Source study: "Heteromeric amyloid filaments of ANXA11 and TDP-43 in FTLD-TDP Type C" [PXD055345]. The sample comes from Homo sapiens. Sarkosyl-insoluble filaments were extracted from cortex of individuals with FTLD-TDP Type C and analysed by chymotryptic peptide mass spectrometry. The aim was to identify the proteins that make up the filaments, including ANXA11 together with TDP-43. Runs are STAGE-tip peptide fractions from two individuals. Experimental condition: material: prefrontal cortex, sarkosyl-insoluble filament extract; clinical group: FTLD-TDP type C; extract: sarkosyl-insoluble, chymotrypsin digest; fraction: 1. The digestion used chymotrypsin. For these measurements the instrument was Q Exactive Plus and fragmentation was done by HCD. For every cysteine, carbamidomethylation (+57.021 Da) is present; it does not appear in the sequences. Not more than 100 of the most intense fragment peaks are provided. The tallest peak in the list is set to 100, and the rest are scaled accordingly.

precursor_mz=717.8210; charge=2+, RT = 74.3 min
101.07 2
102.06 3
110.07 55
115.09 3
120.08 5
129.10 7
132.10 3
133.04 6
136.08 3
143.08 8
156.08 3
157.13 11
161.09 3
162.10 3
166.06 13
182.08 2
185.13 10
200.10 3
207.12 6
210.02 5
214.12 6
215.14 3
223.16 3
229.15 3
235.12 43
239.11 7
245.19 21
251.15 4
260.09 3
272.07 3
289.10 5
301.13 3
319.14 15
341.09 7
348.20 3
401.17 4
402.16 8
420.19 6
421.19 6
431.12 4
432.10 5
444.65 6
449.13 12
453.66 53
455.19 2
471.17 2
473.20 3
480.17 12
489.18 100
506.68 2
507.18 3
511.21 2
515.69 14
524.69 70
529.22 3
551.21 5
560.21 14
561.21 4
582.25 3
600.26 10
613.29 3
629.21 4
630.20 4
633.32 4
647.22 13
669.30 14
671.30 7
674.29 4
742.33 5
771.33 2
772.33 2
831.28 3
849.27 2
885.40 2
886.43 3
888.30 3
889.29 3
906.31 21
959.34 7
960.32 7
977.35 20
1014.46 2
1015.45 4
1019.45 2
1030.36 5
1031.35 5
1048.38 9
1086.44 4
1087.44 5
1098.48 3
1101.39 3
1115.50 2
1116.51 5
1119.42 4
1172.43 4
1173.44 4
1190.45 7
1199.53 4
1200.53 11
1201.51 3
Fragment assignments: 132.10 = y1 +L, 245.19 = y2 +I, 289.10 = b2 +QC, 449.13 = b3 +C, 647.22 = b5 +PT, 906.31 = b8 +SDG, 977.35 = b9 +A, 1048.38 = b10 +A, 1119.42 = b11 +A, 1190.45 = b12 +A, 272.07 = b2-NH3, 431.12 = b3-H2O, 432.10 = b3-NH3, 629.21 = b5-H2O, 630.20 = b5-NH3, 831.28 = b7-H2O, 888.30 = b8-H2O, 889.29 = b8-NH3, 959.34 = b9-H2O, 960.32 = b9-NH3, 1030.36 = b10-H2O, 1031.35 = b10-NH3, 1172.43 = b12-H2O, 101.07 = a1, 200.10 = GAA internal, 214.12 = AAA internal, 260.09 = SDG internal, 401.17 = PTSD internal, 529.22 = PTSDGA internal, 133.04 = Imm-C(cam), 1173.44 = b12-H2O iso1
Sequence: QCCPTSDGAAAAIL (99%)
Modified residues: only the fixed ones; Theoretical neutral mass: 1433.6279 Da; Error: -0.3 ppm; Backbone bonds with an ion: 9 of 13; Source protein: Sterol carrier protein 2 (SCP2, P22307); Residues: 223-236; Stretches of unproven order: Q1-C2, P4-T5, S6-G8